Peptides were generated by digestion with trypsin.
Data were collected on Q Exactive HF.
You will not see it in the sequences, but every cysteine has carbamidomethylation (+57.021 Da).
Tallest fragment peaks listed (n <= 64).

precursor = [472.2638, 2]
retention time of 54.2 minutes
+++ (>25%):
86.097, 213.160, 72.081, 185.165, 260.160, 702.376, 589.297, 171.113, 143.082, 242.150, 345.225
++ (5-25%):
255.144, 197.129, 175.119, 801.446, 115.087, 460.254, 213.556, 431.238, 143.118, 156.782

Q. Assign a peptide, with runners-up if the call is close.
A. AAVLEDLGR (0.99)

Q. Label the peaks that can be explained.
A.
86.097: imm. L/I
213.160: int. VL
72.081: imm. V
185.165: int. VL-CO
702.376: y6
589.297: y5
171.113: int. AV
143.082: b2
242.150: b3
345.225: y3
175.119: y1
801.446: y7
115.087: a2
460.254: y4
143.118: int. AV-CO

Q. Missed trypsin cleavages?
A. None were missed.

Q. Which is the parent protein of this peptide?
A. Primosomal protein (PWF71_06030, A0AAJ5VDH8, Microbacterium maritypicum), residues 517 to 525 (shared; other genes: 2).

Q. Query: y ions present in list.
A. y1, y3, y4, y5, y6 and y7.

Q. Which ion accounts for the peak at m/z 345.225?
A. You are looking at y3 at m/z 345.225, which corresponds to the last 3 residues (LGR), charge 1+.